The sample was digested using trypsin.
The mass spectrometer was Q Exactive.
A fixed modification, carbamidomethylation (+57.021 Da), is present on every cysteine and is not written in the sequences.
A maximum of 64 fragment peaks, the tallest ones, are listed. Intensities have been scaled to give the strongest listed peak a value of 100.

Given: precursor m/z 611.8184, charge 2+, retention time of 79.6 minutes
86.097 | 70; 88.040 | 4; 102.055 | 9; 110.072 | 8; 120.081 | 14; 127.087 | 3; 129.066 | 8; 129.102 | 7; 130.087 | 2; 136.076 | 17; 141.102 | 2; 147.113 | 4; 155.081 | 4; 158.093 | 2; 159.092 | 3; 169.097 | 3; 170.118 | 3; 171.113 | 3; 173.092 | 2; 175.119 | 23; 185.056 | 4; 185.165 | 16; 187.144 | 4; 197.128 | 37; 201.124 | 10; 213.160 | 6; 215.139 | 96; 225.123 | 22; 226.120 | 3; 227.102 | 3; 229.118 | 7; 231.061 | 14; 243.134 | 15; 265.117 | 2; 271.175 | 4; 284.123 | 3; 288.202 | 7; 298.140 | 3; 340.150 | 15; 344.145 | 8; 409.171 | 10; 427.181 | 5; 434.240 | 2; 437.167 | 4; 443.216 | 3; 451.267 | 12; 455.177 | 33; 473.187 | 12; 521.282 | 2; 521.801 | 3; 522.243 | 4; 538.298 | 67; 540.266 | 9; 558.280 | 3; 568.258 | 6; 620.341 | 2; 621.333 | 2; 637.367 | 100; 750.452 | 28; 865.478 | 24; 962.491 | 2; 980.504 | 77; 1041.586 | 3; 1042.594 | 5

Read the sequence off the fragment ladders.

The precursor ion (m/z 611.8184, charge 2+) has a neutral mass of 1221.622 Da.

From the C-terminus, the y series, with water plus one proton (19.018) as its origin:
y1 175.119: +156.101 = R
y2 288.202: +113.083 = L/I
y3 451.267: +163.065 = Y
y4 538.298: +87.031 = S
y5 637.367: +99.069 = V
y6 750.452: +113.085 = L/I
y7 865.478: +115.026 = D
y8 980.504: +115.026 = D
From the final y ion to the full peptide (MH+): 242.13 = a gap that fits E + L/I, or K + N (order open)

b ions read from the N-terminal end; the starting point is a proton (1.007):
b2 243.134: +242.127 = a gap that fits E + L/I, or K + N (order open)
b4 473.187: +230.053 = tentatively D + D

Combined: [242.127 Da]DDLVSYLR. These steps give only the mass of each gap. Read L as L or I.

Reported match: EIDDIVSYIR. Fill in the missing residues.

The gap of 242.127 is EI, calculated 242.127.
Total: 1221.624 Da calculated, 1221.622 Da from the precursor.

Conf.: high, 99%
Marked peaks: L/I immonium 86.097 | D immonium 88.040 | a(1) 102.055 | Y immonium 136.076 | y(1)-NH3 158.093 | y(1) 175.119 | int. IV-CO 185.165 | int. ID-CO 201.124 | int. IV 213.160 | a(2) 215.139 | b(2)-H2O 225.123 | int. ID 229.118 | int. DD 231.061 | b(2) 243.134 | y(2)-NH3 271.175 | y(2) 288.202 | b(3)-H2O 340.150 | int. IDD 344.145 | y(3)-NH3 434.240 | int. DDIV 443.216 | y(3) 451.267 | b(4)-H2O 455.177 | b(4) 473.187 | y(4) 538.298 | b(5)-H2O 568.258 | y(5)-NH3 620.341 | y(5) 637.367 | y(6) 750.452 | y(7) 865.478 | y(8)-H2O 962.491 | y(8) 980.504